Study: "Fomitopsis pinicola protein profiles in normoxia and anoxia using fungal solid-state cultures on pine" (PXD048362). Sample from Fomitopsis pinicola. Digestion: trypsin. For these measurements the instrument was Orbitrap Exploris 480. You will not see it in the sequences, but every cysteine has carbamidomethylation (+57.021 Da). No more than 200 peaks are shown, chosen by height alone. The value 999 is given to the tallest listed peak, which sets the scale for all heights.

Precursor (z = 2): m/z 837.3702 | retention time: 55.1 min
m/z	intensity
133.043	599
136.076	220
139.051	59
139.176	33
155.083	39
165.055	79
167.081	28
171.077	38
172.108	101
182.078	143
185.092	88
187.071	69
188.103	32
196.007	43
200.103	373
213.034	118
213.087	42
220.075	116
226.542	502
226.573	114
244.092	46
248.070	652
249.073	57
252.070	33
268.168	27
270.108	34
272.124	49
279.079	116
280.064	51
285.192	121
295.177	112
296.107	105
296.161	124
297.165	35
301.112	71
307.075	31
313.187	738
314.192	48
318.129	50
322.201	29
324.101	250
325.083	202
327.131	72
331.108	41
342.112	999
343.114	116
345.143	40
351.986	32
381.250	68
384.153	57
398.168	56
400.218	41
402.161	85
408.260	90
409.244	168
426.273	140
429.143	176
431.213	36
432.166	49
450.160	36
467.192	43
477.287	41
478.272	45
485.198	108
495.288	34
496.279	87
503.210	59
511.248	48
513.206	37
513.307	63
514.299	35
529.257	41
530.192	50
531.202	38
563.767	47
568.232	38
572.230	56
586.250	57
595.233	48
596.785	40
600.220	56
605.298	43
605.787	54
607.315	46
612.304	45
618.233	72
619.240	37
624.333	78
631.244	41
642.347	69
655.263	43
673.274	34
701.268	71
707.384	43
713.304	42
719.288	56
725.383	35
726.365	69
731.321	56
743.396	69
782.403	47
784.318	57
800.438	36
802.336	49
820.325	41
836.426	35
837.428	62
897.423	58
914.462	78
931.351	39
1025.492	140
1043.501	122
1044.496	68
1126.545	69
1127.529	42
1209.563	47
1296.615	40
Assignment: QAILSETGGGETTSCY
Confidence: 99%
Alternative assignments: nothing close
Formula: C68H108N18O29S | Calculated mass: 1672.7250 Da | Precursor error: +0.5 ppm | Intensity explained: 62% | Backbone bonds with an ion: 12 of 15 | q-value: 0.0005
Ions assigned: 342.112 [y2]; 313.187 [b3]; 248.070 [internal-SC]; 133.043 [imm(C(cam))]; 200.103 [b2]; 324.101 [y2-H2O]; 136.076 [imm(Y)]; 429.143 [y3]; 409.244 [b4-NH3]; 182.078 [y1]; 426.273 [b4]; 1025.492 [b11-H2O]; 296.161 [b3-NH3]; 1043.501 [b11]; 285.192 [a3]; 343.114 [y2 isotope]; 220.075 [internal-SC-CO]; 295.177 [b3-H2O]; 172.108 [a2]; 408.260 [b4-H2O]; 496.279 [b5-NH3]; 624.333 [b6-H2O]; 914.462 [b10]; 301.112 [internal-GGGE]; 187.071 [internal-GE]; 642.347 [b6]; 1126.545 [b12-H2O]; 726.365 [b7-NH3]; 743.396 [b7]; 1044.496 [b11 isotope]; 513.307 [b5]; 897.423 [b10-NH3]; 249.073 [internal-SC isotope]; 530.192 [y4]; 318.129 [internal-SET]; 314.192 [b3 isotope]; 782.403 [b8-H2O]; 244.092 [internal-GGE]; 1127.529 [b12-NH3]; 631.244 [y5]; 345.143 [internal-ETGG]; 931.351 [y9]; 431.213 [internal-LSET]; 297.165 [b3-NH3 isotope]; 725.383 [b7-H2O]; 495.288 [b5-H2O]